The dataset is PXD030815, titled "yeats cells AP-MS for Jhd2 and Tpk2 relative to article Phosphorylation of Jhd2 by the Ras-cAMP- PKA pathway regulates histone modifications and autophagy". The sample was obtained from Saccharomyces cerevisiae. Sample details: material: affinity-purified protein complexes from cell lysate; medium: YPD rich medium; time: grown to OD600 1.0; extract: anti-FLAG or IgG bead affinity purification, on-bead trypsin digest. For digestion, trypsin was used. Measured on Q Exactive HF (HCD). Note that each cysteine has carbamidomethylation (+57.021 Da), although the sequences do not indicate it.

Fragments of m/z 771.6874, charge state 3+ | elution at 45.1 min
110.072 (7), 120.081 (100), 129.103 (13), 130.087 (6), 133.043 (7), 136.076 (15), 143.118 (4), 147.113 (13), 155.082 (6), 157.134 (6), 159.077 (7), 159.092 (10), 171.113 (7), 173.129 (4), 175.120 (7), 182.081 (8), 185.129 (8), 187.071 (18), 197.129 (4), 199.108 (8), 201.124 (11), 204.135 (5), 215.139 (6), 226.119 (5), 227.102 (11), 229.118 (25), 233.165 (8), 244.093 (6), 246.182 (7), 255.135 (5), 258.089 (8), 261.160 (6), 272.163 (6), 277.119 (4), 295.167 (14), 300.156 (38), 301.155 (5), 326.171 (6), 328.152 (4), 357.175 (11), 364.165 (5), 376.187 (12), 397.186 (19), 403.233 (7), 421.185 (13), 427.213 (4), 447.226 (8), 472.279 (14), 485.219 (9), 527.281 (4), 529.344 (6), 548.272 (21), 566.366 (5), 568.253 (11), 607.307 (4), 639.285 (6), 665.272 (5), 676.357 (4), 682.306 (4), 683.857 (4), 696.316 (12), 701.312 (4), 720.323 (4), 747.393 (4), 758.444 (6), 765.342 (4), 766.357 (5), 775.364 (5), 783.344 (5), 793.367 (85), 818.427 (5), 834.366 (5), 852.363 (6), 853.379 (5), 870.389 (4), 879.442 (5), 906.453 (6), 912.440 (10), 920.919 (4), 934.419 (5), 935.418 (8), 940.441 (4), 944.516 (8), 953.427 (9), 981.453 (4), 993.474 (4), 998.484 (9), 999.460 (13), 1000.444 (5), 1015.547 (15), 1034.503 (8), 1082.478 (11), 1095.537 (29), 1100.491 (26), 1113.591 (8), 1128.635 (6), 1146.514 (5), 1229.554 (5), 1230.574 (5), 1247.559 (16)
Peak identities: 147.113 y1+; 204.135 y2+; 364.165 y3+; 421.185 y4+; 568.253 y5+; 639.285 y6+; 696.316 y7+; 793.367 y8+; 397.186 y8++; 906.453 y9+; 187.071 b2+; 300.156 b3+; 447.226 b4+; 1146.514 b11+; 1247.559 b12+; 129.103 y1-H2O+; 130.087 y1-NH3+; 1229.554 b12-H2O+; 159.077 a2+; 272.163 a3+; 226.119 internal-PGA; 485.219 internal-PCVQ; 120.081 immonium F; 133.043 immonium C(cam)
ID: DALFPCVQGGTTCIPGAFGCGK, probability 99%
PTMs: only the fixed ones
Calculated mass: 2312.0388 Da
Error: +0.7 ppm
Explained intensity: 42%
Bonds covered: 14 of 21
Protein match: V-type proton ATPase catalytic subunit A (VMA1, P17255)
Taxon: Saccharomyces cerevisiae
Neutral mass: 2312.040 Da
Stretches of unproven order: D1-A2, P5-T11